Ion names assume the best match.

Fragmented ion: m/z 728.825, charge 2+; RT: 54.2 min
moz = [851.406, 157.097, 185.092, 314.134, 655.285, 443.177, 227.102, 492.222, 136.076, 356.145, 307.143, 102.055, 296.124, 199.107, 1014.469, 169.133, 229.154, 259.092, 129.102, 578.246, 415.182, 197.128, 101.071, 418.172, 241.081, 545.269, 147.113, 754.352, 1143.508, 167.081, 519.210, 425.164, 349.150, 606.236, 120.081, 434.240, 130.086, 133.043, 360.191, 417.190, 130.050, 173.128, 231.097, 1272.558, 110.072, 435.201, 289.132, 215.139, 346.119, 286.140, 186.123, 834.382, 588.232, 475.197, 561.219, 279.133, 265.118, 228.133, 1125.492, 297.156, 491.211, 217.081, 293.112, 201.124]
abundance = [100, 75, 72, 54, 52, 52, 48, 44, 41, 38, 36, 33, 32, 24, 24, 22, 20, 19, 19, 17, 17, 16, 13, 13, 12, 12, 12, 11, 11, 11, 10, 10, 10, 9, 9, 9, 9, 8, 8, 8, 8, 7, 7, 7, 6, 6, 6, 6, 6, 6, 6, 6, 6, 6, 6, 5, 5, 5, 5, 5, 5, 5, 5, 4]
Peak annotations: 101.071: immonium Q | 102.055: immonium E | 129.102: y1-H2O | 130.086: y1-NH3 | 133.043: immonium C(cam) | 136.076: immonium Y | 147.113: y1 | 157.097: a2 | 167.081: b2-H2O | 169.133: int. PV-CO | 185.092: b2 | 197.128: int. PV | 199.107: int. PE-CO | 227.102: int. PE | 231.097: int. EE-CO | 241.081: int. EE-H2O | 259.092: int. EE | 265.118: int. EY-CO | 286.140: a3 | 289.132: y2-H2O | 293.112: int. EY | 296.124: b3-H2O | 307.143: y2 | 314.134: b3 | 346.119: int. GQC[Carbamidomethyl] | 349.150: int. YGQ | 356.145: int. PEE | 360.191: int. YPV | 415.182: a4 | 417.190: y3-H2O | 418.172: y3-NH3 | 425.164: b4-H2O | 435.201: y3 | 443.177: b4 | 475.197: y4-NH3 | 492.222: y4 | 519.210: int. PEEY | 545.269: int. PVYGQ | 578.246: a5 | 588.232: b5-H2O | 606.236: b5 | 655.285: y5 | 754.352: y6 | 834.382: y7-NH3 | 851.406: y7 | 1014.469: y8 | 1125.492: y9-H2O | 1143.508: y9 | 1272.558: y10
Putative peptide: SPEEYPVYGQC[Carbamidomethyl]K (high)
Modifications: carbamidomethylation on C11 | Explained intensity: 91% | Bond coverage: 10 of 11 | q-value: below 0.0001 | Protein match: Fetuin B (fetub, E7FE90) | Organism: Danio rerio | Residues whose order the peaks leave open: S1-P2

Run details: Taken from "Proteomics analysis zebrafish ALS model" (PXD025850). Sample source (organism): Danio rerio. Recorded for this sample: material: whole larvae; time: 6 days post fertilization. The digestion used trypsin. The measurements were made on Q Exactive.